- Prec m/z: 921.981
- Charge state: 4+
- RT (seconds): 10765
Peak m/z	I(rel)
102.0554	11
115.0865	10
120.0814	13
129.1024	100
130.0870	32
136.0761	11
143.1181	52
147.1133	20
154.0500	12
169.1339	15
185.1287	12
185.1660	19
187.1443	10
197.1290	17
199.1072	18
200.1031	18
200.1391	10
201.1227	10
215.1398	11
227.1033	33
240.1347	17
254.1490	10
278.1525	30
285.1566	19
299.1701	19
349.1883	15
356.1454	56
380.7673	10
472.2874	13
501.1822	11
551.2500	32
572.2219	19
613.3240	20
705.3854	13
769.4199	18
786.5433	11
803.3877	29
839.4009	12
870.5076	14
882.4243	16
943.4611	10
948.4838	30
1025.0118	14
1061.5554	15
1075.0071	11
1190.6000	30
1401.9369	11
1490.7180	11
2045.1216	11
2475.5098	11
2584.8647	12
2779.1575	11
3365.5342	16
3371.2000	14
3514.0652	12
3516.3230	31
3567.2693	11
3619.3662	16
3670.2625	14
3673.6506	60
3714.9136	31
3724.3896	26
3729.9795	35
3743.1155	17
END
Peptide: KQSKPVTTPEEIAQVATISAN[Deamidated]GDKEIGNIISDAMK
Est. probability: 90%
Mods: deamidation on N21
Elemental formula: C157H266N42O57S
Explained intensity: 44%
Bonds covered: 15 of 34
Organism: Homo sapiens
Observed mass: 3683.895 Da
Residues the ladder does not order: K1-K4, P5-T8, P9-E11, I12-A13, A16-I18, S19-A20, N21-K24, G27-I30, S31-D32
Fragment ions: 102.0554 (immonium E); 129.1024 (y1-H2O); 130.0870 (y1-NH3); 147.1133 (y1); 240.1347 (b2-NH3); 278.1525 (y2); 285.1566 (IGN internal); 299.1701 (AQV internal); 349.1883 (y3); 356.1454 (PEE internal); 472.2874 (b4); 551.2500 (y5); 613.3240 (b11++); 705.3854 (b13++); 769.4199 (b14++); 803.3877 (y15++); 870.5076 (b8); 882.4243 (y17++); 948.4838 (y9); 1025.0118 (y20++); 1061.5554 (y10); 1190.6000 (y11)

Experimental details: Biological source: Homo sapiens. Conditions of this sample: strain: HUVEC (primary human umbilical vein endothelial cells); material: endothelial cells; treatment: interleukin 1-beta; extract: cytoplasmic fraction; method: Q Exactive, data-dependent acquisition, label-free. The digesting enzyme was trypsin. Tandem mass spectra were obtained by HCD.